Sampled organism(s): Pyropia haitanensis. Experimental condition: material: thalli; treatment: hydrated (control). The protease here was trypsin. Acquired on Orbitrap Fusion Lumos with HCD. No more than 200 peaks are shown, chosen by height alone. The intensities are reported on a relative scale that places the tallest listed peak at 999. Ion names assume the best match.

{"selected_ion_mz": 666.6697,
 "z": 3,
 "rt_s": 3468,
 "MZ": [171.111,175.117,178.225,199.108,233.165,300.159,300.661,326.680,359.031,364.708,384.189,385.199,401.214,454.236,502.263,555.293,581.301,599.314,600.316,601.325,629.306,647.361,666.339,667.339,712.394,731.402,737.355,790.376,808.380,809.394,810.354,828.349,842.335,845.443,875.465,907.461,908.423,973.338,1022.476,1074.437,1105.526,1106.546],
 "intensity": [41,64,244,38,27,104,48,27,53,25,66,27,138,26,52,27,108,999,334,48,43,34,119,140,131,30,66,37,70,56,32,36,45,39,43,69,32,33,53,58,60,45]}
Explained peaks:
175.117,y1 +R
401.214,y3 +PE
502.263,y4 +T
599.314,y5 +P
300.159,y5^2+
712.394,y6 +I
875.465,y7 +Y
737.355,b6
808.380,b7 +A
907.461,b8 +V
1022.476,b9 +D
384.189,y3-NH3
581.301,y5-H2O
790.376,b7-H2O
1105.526,b10-H2O
233.165,a2
171.111,internal AV
199.108,internal PT
300.661,y5^2+ isotope
600.316,y5 isotope
Proposed sequence: IFSLM[Oxidation]EAVDTYIPTPER
P(correct): 99%
Monoisotopic mass: 1996.9816 Da
Mass error: +2.8 ppm
Share of listed intensity explained: 68%
Bonds covered: 10 of 16
Precursor neutral mass: 1996.987 Da